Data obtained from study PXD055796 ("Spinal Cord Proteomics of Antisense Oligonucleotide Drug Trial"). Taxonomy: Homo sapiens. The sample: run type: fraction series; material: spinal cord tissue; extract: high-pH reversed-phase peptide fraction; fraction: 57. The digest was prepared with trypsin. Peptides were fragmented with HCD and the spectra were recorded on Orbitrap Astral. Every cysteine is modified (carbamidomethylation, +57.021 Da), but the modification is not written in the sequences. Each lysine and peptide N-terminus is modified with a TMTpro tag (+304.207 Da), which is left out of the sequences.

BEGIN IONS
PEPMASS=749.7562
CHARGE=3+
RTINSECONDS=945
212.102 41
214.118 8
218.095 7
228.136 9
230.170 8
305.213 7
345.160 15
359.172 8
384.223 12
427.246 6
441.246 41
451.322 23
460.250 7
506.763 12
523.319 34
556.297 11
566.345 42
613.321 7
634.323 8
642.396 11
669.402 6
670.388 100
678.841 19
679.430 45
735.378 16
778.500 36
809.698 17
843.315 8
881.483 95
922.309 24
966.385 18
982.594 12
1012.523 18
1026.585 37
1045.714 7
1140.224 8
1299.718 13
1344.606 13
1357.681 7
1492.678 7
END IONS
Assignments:
212.102,internal PN
214.118,internal VN
305.213,whole tag
345.160,internal NMV
359.172,internal FPN
451.322,y1+
523.319,b2+
566.345,y2+
642.396,a3+
670.388,b3+
679.430,y3+
778.500,y4+
881.483,b5+
1012.523,b6+
Ranked matches:
1. AFFPNMVNMIVLDK, almost certain
PTMs: only the fixed ones; Formula: C92[13C]14H169N19[15N]4O25S2; Error: +0.7 ppm; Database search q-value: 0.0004; From protein: Protein-arginine deiminase type-2 (PADI2, Q9Y2J8); Protein positions: 583-596; Protein's organism: Homo sapiens